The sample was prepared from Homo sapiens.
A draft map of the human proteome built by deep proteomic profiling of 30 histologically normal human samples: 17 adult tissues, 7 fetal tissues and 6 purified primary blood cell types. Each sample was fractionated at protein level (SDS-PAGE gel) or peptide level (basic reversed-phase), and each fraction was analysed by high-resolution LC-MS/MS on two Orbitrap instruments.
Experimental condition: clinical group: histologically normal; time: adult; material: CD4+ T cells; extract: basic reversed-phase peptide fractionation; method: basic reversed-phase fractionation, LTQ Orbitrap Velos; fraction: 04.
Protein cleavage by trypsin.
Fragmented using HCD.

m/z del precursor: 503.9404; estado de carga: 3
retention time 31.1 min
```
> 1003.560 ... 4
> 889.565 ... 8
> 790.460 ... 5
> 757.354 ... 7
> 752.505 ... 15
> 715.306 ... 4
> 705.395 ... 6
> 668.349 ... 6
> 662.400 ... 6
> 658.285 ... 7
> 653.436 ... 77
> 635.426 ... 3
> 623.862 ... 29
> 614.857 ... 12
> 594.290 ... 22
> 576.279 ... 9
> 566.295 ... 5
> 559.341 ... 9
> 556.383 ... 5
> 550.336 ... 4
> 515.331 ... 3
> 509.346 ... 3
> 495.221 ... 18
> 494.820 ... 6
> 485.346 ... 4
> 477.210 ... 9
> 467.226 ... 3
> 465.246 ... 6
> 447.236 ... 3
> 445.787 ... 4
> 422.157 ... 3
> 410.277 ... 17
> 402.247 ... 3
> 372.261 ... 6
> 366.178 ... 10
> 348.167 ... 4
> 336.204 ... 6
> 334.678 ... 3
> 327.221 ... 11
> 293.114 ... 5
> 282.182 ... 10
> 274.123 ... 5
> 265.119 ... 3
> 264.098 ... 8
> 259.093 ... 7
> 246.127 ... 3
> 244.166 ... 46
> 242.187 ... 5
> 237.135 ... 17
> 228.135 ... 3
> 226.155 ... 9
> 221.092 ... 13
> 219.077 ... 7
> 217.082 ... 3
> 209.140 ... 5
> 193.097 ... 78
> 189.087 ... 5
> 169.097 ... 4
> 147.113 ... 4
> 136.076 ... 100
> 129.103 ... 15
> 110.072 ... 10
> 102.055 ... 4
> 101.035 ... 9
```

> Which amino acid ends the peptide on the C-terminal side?
Residue: lysine (K).

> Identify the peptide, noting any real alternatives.
[+43.0058]-GYEEVHVPALKPK
Probability correct: 0.99

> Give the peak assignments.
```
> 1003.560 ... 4 none
> 889.565 ... 8 y8
> 790.460 ... 5 none
> 757.354 ... 7 none
> 752.505 ... 15 y7
> 715.306 ... 4 none
> 705.395 ... 6 y12^2
> 668.349 ... 6 none
> 662.400 ... 6 none
> 658.285 ... 7 none
> 653.436 ... 77 y6
> 635.426 ... 3 none
> 623.862 ... 29 y11^2
> 614.857 ... 12 y11-H2O^2
> 594.290 ... 22 none
> 576.279 ... 9 none
> 566.295 ... 5 none
> 559.341 ... 9 y10^2
> 556.383 ... 5 y5
> 550.336 ... 4 y10-H2O^2
> 515.331 ... 3 none
> 509.346 ... 3 none
> 495.221 ... 18 int EEVH
> 494.820 ... 6 y9^2
> 485.346 ... 4 y4
> 477.210 ... 9 none
> 467.226 ... 3 none
> 465.246 ... 6 int EVHV
> 447.236 ... 3 none
> 445.787 ... 4 none
> 422.157 ... 3 int YEE
> 410.277 ... 17 int PALK
> 402.247 ... 3 none
> 372.261 ... 6 y3
> 366.178 ... 10 int EVH
> 348.167 ... 4 int EVH-H2O
> 336.204 ... 6 int VHV
> 334.678 ... 3 none
> 327.221 ... 11 y6^2
> 293.114 ... 5 int YE
> 282.182 ... 10 int PAL
> 274.123 ... 5 none
> 265.119 ... 3 int YE-CO
> 264.098 ... 8 b2
> 259.093 ... 7 int EE
> 246.127 ... 3 none
> 244.166 ... 46 y2
> 242.187 ... 5 int LK
> 237.135 ... 17 int VH
> 228.135 ... 3 none
> 226.155 ... 9 y2-H2O
> 221.092 ... 13 none
> 219.077 ... 7 none
> 217.082 ... 3 none
> 209.140 ... 5 int VH-CO
> 193.097 ... 78 none
> 189.087 ... 5 none
> 169.097 ... 4 int PA
> 147.113 ... 4 y1
> 136.076 ... 100 immonium Y
> 129.103 ... 15 y1-H2O
> 110.072 ... 10 immonium H
> 102.055 ... 4 immonium E
> 101.035 ... 9 b1
```

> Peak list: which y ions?
y1, y2, y3, y4, y5, y6, y7, y8, y9, y10, y11 and y12.

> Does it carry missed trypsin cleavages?
No missed sites.

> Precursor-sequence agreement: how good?
The computed m/z is 503.9402; the error is therefore +0.4 ppm.